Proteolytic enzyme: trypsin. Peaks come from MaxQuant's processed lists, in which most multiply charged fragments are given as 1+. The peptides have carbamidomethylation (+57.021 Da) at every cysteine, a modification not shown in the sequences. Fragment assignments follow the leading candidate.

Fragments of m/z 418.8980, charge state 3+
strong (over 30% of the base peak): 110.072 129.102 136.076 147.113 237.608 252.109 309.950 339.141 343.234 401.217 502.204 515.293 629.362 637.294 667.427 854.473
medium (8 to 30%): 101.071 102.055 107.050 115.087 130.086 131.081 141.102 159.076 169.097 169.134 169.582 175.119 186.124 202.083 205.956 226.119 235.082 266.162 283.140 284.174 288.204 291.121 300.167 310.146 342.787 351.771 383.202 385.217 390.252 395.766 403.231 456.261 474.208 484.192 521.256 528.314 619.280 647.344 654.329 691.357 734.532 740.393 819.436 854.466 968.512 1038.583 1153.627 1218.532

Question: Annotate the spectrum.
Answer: y1+ +K 147.113, y3+ +PV 343.234, y5+ +GQ 528.314, y6+ +T 629.362, y8+ +PQ 854.473, y9+ +N 968.512, y11+ +GK 1153.627, y11+++ 385.217, b2+ +TG 159.076, b4+ +KN 401.217, y1-H2O+ 129.102, y1-NH3+ 130.086, y7-NH3+ 740.393, b4-H2O+ 383.202, a2+ 131.081, internal GQP 283.140, internal GKN 300.167, Q immonium 101.071

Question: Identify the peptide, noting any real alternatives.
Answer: TGKNPQTGQPVK - 99%